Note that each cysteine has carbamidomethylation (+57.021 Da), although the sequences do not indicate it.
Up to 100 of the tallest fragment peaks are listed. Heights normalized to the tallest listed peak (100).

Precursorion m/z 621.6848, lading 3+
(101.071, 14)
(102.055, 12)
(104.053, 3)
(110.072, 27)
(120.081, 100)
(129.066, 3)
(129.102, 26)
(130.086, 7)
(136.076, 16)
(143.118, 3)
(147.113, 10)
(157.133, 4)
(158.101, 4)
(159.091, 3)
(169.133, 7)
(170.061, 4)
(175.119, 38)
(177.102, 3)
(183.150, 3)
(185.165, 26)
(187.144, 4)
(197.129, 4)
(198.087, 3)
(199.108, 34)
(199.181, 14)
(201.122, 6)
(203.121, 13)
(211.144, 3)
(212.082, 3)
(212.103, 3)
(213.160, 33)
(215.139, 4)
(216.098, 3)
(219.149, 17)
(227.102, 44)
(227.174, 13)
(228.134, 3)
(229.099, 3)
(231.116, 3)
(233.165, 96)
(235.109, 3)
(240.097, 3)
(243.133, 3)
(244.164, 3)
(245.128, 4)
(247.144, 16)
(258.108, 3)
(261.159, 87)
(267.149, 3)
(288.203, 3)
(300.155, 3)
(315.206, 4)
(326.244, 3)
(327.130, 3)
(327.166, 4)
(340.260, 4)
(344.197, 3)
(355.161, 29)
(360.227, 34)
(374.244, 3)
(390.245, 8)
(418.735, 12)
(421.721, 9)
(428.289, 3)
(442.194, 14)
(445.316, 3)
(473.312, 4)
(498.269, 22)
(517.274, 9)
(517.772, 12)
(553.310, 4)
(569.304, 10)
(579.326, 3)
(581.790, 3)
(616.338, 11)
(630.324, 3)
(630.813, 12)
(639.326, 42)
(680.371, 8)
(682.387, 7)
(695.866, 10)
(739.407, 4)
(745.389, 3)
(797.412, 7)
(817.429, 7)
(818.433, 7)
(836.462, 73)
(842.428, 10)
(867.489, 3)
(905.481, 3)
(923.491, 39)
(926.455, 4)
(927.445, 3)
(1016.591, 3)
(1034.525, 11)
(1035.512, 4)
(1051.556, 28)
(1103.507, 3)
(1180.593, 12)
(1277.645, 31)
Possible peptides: {"LFVLLPEQSPVSYSKR": 0.99}
Calculated mass: 1862.0302 Da
Matched intensity: 76%
Cleavages seen: 12 of 15
Taxon: Homo sapiens
Order not shown by the fragments: L1-F2, V11-S12, S14-K15
What each peak is: 101.07 -> immonium Q; 102.06 -> immonium E; 120.08 -> immonium F; 136.08 -> immonium Y; 169.13 -> int(PV-28); 175.12 -> y1; 183.15 -> int(LP-28); 185.17 -> int(VL-28); 197.13 -> int(PV); 198.09 -> int(QS-18); 199.11 -> int(PE-28); 199.18 -> int(LL-28); 211.14 -> int(LP); 213.16 -> int(VL); 216.10 -> int(QS); 219.15 -> int(FV-28); 227.10 -> int(PE); 227.17 -> int(LL); 233.17 -> a2; 240.10 -> int(EQ-18); 247.14 -> int(FV); 258.11 -> int(EQ); 261.16 -> b2; 326.24 -> int(VLL); 355.16 -> int(PEQ); 360.23 -> b3; 390.25 -> y3; 418.74 -> y7^2; 442.19 -> int(PEQS); 445.32 -> a4; 473.31 -> b4; 517.27 -> y9-18^2; 517.77 -> y9-17^2; 553.31 -> y4; 581.79 -> y10-18^2; 630.32 -> y11-18^2; 630.81 -> y11-17^2; 639.33 -> y11^2; 695.87 -> y12^2; 739.41 -> y6; 836.46 -> y7; 905.48 -> y8-18; 923.49 -> y8; 1034.53 -> y9-17; 1051.56 -> y9; 1180.59 -> y10; 1277.65 -> y11

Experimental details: Sample species: Homo sapiens. Experimental condition: strain: ZR-75-1; material: cultured breast cancer cells; health: breast carcinoma cell line; method: label-free LC-MS/MS, Q Exactive. Proteolysis was carried out with trypsin. Dissociation method: HCD.